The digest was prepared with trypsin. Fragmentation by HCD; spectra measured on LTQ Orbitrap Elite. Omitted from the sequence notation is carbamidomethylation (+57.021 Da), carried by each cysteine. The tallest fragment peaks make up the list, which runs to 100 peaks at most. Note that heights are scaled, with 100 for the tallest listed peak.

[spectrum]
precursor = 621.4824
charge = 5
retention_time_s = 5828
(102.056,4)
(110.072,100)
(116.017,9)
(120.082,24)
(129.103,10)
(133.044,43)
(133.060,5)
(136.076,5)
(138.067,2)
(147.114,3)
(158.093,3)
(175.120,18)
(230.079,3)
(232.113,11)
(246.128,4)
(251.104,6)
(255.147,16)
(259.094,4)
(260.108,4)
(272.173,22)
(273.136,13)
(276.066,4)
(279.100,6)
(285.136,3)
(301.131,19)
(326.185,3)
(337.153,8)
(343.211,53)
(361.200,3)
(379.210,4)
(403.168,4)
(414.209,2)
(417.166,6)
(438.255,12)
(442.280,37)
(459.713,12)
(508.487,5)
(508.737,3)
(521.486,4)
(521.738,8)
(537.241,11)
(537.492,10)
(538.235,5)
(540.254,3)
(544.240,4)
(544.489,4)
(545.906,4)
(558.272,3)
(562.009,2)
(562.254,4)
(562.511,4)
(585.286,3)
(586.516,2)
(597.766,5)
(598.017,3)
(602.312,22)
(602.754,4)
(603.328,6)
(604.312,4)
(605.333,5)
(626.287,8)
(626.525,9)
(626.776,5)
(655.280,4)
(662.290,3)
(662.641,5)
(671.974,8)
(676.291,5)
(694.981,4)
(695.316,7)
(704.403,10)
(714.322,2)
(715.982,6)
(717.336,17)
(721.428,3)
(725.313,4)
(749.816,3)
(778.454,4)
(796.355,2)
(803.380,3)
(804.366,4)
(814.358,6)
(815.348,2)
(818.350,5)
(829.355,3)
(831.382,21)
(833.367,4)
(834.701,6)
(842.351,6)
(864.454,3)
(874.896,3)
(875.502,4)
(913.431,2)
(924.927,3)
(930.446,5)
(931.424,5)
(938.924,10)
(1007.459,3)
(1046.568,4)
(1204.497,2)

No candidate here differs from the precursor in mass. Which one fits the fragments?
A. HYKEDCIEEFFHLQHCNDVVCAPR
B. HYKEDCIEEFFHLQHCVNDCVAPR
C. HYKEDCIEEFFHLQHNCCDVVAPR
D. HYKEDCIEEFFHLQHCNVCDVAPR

B, peptide HYKEDCIEEFFHLQHCVNDCVAPR. Matched b and y fragment ions: 24 for A, 28 for B, 21 for C and 25 for D.

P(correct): 99%
Explained peaks:
  175.120 y1
  272.173 y2
  343.211 y3
  442.280 y4
  602.312 y5
  717.336 y6
  831.382 y7
  930.446 y8
  803.380 y13(2+)
  301.131 b2
  558.272 b4
  337.153 b5(2+)
  417.166 b6(2+)
  538.235 b8(2+)
  1204.497 b9
  602.754 b9(2+)
  676.291 b10(2+)
  749.816 b11(2+)
  818.350 b12(2+)
  545.906 b12(3+)
  874.896 b13(2+)
  938.924 b14(2+)
  626.287 b14(3+)
  1007.459 b15(2+)
  671.974 b15(3+)
  725.313 b16(3+)
  796.355 b18(3+)
  834.701 b19(3+)
  158.093 y1-17
  255.147 y2-17
  326.185 y3-17
  585.286 y5-17
  814.358 y7-17
  913.431 y8-17
  540.254 b4-18
  655.280 b5-18
  273.136 a2
  230.079 internal ND
  232.113 internal CV-28
  259.094 internal EE
  260.108 internal CV
  276.066 internal DC
  285.136 internal FH
  379.210 internal HLQ
  403.168 internal CIE
  102.056 imm E
  110.072 imm H
  120.082 imm F
  133.044 imm C(cam)
  136.076 imm Y